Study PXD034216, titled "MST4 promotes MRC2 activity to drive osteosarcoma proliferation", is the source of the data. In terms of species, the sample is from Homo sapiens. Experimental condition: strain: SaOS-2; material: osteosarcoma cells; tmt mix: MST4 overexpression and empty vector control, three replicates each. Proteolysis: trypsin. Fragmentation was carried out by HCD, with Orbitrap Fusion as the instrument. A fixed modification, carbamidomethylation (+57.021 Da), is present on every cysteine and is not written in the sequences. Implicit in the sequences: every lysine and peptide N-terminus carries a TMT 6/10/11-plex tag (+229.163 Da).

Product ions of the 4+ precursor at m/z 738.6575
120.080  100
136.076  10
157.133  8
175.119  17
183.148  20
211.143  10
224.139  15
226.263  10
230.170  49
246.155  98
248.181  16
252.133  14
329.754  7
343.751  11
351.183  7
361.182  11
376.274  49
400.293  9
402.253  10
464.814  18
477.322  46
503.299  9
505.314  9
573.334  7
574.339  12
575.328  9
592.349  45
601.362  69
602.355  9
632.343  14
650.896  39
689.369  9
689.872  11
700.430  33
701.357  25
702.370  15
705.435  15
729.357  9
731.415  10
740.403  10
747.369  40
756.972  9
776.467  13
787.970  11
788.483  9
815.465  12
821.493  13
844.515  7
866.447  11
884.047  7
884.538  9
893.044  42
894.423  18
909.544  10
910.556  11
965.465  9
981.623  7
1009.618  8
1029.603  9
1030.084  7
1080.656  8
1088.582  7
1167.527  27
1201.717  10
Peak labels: 376.274 [y1 +K] | 477.322 [y2 +T] | 592.349 [y3 +D] | 705.435 [y4 +L] | 776.467 [y5 +A] | 787.970 [y12++] | 844.515 [y13++ +I] | 893.044 [y14++ +P] | 1029.603 [y17++ +ASD] | 402.253 [b2 +TA] | 503.299 [b3 +T] | 632.343 [b4 +E] | 747.369 [b5 +S(+27.99)] | 965.465 [b7 +FA] | 1167.527 [b9 +SD] | 1088.582 [b18++] | 574.339 [y3-H2O] | 575.328 [y3-NH3] | 884.047 [y14-H2O++] | 884.538 [y14-NH3++] | 729.357 [b5-H2O] | 183.148 [int PI-CO] | 211.143 [int PI] | 120.080 [F immonium] | 136.076 [Y immonium] | 230.170 [cleaved tag]
Plausible peptides:
1. TATES(+27.99)FASDPILYRPVAVALDTK - highly likely, 90%
Theoretical neutral mass: 2950.6057 Da
Mass error: -1.6 ppm
Backbone bonds with an ion: 14 of 22
From protein: Pyruvate kinase PKM (PKM, P14618)
Location: 93-115
Residues whose order the peaks leave open: T1-A2, S8-D9, L12-V18